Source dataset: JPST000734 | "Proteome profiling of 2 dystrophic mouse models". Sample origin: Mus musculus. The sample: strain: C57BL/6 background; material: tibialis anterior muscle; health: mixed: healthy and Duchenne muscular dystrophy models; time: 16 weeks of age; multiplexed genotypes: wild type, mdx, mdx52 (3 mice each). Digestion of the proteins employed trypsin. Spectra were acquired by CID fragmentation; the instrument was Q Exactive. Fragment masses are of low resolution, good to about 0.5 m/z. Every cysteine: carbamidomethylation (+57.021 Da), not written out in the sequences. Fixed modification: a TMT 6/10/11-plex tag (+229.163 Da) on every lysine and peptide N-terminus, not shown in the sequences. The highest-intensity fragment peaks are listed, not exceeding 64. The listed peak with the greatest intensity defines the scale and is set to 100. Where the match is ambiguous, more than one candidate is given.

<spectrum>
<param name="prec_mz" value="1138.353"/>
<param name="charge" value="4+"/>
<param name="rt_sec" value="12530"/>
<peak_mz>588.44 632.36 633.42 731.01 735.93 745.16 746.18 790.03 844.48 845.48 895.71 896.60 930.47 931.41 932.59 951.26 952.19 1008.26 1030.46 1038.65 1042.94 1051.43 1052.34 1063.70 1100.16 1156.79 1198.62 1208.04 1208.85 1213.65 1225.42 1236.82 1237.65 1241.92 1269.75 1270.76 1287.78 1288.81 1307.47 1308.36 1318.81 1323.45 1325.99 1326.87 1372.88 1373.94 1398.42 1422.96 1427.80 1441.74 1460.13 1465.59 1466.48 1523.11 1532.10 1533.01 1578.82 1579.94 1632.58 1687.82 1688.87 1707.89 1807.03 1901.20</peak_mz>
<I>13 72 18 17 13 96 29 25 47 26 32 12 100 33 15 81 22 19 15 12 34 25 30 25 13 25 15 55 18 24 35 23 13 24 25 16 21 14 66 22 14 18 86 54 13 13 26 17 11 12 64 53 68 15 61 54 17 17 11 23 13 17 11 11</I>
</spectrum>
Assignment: ESADLVWTKPLSDGGSPILGYVVEYQKPGTAQWDR 99%
PTMs: only the fixed ones
Chemical formula: C199[13C]12H324N47[15N]3O61
Calculated monoisotopic mass: 4549.4102 Da
Share of listed intensity explained: 60%
Cleavages seen: 18 of 34
Neutral mass: 4549.383 Da
Order not shown by the fragments: S2-D4, L5-V6, T8-K9, P10-D13, Y25-Q26, P28-R35
Assignments:
632.36 → b4
633.42 → b4 isotope
745.16 → b9^2+ or b5
790.03 → y11^2+
844.48 → b6
845.48 → b6 isotope
930.47 → y8
931.41 → y8 isotope
951.26 → b13^2+
1008.26 → b15^2+
1030.46 → b7
1063.70 → y16^2+
1100.16 → b17^2+
1156.79 → b18^2+
1208.04 → b27^3+
1213.65 → b19^2+
1225.42 → y19^2+
1241.92 → b20^2+
1269.75 → y9-H2O or y30^3+
1287.78 → y9
1288.81 → y9 isotope
1307.47 → y31^3+
1323.45 → b21^2+
1325.99 → y22^2+
1372.88 → b22^2+
1398.42 → y34^3+
1532.10 → y26^2+
1578.82 → y11
1579.94 → y11 isotope
1632.58 → b26^2+
1707.89 → y12
1807.03 → y13
1901.20 → b13